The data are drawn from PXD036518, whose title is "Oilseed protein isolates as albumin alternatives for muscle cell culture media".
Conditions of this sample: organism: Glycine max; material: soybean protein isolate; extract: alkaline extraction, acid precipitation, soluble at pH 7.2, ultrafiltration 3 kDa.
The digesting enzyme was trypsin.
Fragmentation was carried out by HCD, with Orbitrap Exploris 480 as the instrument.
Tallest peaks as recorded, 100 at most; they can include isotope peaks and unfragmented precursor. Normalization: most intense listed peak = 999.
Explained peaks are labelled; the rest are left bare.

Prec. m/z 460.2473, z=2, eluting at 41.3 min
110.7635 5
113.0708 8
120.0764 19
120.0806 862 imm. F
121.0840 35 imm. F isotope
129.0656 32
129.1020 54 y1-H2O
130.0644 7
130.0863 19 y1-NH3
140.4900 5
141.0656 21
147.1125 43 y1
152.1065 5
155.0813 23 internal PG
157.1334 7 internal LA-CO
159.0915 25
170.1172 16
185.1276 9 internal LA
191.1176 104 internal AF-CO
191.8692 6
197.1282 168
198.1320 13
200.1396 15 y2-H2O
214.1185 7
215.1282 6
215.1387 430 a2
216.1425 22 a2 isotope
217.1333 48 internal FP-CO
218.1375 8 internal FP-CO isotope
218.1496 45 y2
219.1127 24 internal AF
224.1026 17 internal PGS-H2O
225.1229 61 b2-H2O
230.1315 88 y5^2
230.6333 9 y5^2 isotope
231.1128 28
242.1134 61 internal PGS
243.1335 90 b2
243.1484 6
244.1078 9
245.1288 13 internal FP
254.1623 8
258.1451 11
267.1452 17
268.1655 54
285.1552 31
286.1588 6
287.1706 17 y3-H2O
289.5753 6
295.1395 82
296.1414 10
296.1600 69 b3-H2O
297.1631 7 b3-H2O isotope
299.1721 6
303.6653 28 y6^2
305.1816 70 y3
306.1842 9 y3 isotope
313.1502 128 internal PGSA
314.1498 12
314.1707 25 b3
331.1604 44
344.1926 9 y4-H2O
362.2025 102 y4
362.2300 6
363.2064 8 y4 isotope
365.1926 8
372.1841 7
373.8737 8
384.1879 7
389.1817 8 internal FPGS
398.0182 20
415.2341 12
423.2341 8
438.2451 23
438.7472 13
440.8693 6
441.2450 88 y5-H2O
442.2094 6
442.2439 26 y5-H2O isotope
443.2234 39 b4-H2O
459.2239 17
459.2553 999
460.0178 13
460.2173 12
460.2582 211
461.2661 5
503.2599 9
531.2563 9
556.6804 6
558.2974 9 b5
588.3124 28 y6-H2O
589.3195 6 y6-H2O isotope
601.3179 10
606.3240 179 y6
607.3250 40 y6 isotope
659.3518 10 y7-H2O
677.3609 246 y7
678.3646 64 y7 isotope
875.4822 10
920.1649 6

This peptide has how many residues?
9 residues in total.

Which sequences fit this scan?
ELAFPGSAK 0.99